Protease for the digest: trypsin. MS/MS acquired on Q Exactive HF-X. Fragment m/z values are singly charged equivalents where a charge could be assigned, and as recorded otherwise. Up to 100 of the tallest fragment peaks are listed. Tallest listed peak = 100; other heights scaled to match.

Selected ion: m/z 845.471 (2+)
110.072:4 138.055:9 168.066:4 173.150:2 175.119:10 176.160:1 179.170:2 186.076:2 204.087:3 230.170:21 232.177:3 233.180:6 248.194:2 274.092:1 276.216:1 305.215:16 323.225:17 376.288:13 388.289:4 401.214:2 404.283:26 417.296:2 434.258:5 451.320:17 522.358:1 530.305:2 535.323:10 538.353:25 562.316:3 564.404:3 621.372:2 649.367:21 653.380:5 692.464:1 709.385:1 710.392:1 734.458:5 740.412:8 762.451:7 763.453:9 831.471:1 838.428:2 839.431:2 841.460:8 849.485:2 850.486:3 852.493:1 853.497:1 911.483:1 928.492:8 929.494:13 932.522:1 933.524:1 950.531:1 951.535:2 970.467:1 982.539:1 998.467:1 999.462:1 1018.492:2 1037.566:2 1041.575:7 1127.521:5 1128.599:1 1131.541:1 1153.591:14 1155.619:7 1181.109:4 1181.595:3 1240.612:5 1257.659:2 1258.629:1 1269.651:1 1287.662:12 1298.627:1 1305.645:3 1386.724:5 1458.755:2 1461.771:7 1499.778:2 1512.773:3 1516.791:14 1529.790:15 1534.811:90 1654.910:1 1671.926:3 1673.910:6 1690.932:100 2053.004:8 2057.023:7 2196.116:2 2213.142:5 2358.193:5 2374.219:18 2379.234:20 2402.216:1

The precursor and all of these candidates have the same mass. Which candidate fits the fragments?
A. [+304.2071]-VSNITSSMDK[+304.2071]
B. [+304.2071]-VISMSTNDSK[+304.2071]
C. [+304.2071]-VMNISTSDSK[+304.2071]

C, namely [+304.2071]-VMNISTSDSK[+304.2071]. Tally of matched b and y ions: 2 for A, 5 for B and 15 for C.

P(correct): 99%
Interpreted peaks: 451.320: y1, 538.353: y2, 653.380: y3, 740.412: y4, 841.460: y5, 928.492: y6, 1041.575: y7, 1155.619: y8, 404.283: b1, 535.323: b2, 649.367: b3, 762.451: b4, 849.485: b5, 950.531: b6, 1037.566: b7, 831.471: b5-H2O, 932.522: b6-H2O, 376.288: a1, 621.372: a3, 734.458: a4, 305.215: cleaved tag